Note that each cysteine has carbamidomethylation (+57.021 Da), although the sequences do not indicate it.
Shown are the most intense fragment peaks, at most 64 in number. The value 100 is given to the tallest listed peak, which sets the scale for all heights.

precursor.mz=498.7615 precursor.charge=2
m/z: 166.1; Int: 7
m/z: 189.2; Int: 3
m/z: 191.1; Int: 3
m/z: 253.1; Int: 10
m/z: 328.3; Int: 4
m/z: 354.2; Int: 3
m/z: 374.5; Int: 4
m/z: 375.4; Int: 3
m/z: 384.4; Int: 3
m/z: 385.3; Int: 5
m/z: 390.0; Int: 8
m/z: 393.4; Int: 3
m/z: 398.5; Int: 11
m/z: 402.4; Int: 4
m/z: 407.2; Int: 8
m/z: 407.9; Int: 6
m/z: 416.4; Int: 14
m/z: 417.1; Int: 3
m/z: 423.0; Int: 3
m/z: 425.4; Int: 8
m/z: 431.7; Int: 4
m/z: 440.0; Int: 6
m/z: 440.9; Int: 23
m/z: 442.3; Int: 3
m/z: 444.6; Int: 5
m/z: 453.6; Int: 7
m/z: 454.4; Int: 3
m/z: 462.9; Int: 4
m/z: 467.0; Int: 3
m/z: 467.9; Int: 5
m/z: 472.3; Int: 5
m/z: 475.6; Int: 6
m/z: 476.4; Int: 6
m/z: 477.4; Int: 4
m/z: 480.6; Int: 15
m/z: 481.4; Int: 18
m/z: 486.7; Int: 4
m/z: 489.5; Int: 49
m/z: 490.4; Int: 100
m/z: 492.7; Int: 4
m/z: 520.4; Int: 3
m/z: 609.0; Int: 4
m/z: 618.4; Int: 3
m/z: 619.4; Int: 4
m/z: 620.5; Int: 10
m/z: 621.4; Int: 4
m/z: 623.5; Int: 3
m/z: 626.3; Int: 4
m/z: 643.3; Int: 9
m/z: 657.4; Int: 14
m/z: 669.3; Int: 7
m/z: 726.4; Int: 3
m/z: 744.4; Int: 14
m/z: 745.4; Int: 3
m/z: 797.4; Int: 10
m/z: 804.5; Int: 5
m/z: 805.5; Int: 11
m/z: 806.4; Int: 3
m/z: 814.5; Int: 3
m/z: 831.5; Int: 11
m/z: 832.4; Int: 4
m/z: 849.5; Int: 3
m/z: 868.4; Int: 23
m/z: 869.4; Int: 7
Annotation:
166.1: y1
253.1: y2
354.2: y3
669.3: y5
797.4: y6
868.4: y7
328.3: b3
643.3: b5
744.4: b6
831.5: b7
416.4: b7(2+)
626.3: b5-NH3
726.4: b6-H2O
814.5: b7-NH3
489.5: precursor-H2O(2+)
745.4: b6 13C
832.4: b7 13C
869.4: y7 13C
ID: KAKWETSF
ID confidence: near certain
Theoretical neutral mass: 995.5076 Da
Matched intensity: 34%
Cleavages seen: 6 of 7
Protein match: Plasma serine protease inhibitor (SERPINA5, P05154)
Residues: 206-213
Protein's organism: Homo sapiens
Neutral mass: 995.508 Da
Stretches of unproven order: W4-E5

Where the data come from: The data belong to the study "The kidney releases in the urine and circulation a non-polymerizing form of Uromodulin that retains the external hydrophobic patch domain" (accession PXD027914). The sample is from Homo sapiens. Sample details: method: Orbitrap Fusion Lumos, chymotrypsin digest, CID. The protease used was chymotrypsin. The spectra were recorded with CID fragmentation. Low-resolution MS/MS; allow 0.5 m/z on fragment masses.